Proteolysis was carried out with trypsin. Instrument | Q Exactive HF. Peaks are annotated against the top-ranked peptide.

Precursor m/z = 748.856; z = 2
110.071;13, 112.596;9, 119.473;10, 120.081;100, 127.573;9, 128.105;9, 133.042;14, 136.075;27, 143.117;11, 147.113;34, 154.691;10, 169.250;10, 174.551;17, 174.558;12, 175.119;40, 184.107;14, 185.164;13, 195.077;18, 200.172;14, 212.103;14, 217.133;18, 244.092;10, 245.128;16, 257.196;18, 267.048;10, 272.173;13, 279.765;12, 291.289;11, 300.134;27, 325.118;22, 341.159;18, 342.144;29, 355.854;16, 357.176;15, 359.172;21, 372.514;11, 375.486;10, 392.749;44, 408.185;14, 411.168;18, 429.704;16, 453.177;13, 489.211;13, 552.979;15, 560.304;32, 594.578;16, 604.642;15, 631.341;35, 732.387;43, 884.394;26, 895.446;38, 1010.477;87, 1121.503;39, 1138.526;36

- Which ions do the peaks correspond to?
  147.113  y1 +K
560.304  y5
631.341  y6 +A
732.387  y7 +T
895.446  y8 +Y
1010.477  y9 +D
1138.526  y10 +Q
212.103  b2 +NP
359.172  b3 +F
1121.503  y10-NH3
195.077  b2-NH3
341.159  b3-H2O
342.144  b3-NH3
184.107  a2
217.133  int. PF-CO
244.092  int. QD
245.128  int. PF
357.176  int. DQL
120.081  imm F
136.075  imm Y

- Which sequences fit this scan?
  NPFQDYTAGDQLK - firm, 99%

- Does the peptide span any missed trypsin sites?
  Count: 0.